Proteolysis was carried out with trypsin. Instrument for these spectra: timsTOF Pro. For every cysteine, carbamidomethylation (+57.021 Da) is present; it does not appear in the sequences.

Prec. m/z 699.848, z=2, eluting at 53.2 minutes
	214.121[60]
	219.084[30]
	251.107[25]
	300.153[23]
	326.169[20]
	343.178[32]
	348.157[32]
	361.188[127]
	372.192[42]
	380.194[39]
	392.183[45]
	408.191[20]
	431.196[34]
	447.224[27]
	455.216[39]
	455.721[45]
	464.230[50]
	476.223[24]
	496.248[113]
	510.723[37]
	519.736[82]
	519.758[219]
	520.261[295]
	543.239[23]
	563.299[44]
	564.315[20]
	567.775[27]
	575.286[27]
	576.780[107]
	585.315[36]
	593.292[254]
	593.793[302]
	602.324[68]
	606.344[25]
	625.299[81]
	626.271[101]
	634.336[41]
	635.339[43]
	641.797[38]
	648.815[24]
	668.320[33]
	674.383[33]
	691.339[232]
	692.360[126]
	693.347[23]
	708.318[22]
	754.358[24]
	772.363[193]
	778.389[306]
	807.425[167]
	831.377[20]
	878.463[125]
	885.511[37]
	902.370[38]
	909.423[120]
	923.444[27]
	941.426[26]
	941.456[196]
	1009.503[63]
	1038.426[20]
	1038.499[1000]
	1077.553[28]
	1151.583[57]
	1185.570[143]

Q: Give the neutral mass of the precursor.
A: Evaluating 2 × (m/z − 1.00728) gives 1397.681 Da.

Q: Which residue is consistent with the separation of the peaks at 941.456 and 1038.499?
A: The separation is 97.043, consistent with proline (P) at residue mass 97.053.

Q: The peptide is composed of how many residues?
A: It has 13 residues.

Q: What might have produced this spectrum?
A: NVFPYSGAVMSAR - confident, 99%

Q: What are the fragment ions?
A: b2 214.121; b3-H2O 343.178; internal-PYS 348.157; b3 361.188; internal-FPY 408.191; y4 464.230; y10²⁺ 519.758; y5 563.299; internal-PYSGAV 575.286; y11²⁺ 593.292; y11²⁺ M+1 593.793; y6 634.336; prec-NH3²⁺ 691.339; y8 778.389; y9-H2O 923.444; y9 941.456; y10 1038.499; y11 1185.570